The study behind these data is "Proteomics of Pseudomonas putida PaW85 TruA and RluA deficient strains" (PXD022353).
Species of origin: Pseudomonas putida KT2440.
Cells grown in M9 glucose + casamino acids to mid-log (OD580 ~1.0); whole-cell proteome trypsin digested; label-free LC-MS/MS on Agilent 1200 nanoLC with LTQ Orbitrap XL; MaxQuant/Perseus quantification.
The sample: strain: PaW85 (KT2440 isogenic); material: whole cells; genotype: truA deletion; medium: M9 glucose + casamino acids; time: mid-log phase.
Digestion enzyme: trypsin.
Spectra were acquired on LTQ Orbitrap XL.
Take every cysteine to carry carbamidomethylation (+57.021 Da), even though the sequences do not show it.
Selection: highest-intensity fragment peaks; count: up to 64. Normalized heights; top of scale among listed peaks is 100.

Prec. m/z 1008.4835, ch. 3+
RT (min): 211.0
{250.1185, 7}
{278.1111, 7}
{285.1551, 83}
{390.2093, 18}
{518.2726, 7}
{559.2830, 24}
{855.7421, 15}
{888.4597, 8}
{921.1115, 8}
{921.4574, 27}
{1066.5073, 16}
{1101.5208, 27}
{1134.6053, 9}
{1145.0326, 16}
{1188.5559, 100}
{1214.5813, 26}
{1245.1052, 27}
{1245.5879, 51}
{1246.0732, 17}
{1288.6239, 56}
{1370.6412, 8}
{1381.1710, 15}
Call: GINYSISSACATSAHCIGTALEQIQWGK
Estimated probability: 45%
Lower-ranked matches: GLNYSISSACATSAHCIGTALEQIQWGK (prob. 45%)
Ions assigned under the best match: 390.2093 -> y3, 518.2726 -> y4, 888.4597 -> y7, 1101.5208 -> y20 2+, 1145.0326 -> y21 2+, 1188.5559 -> y22 2+, 1245.1052 -> y23 2+, 1288.6239 -> y24 2+, 285.1551 -> b3, 250.1185 -> internal NY-CO, 278.1111 -> internal NY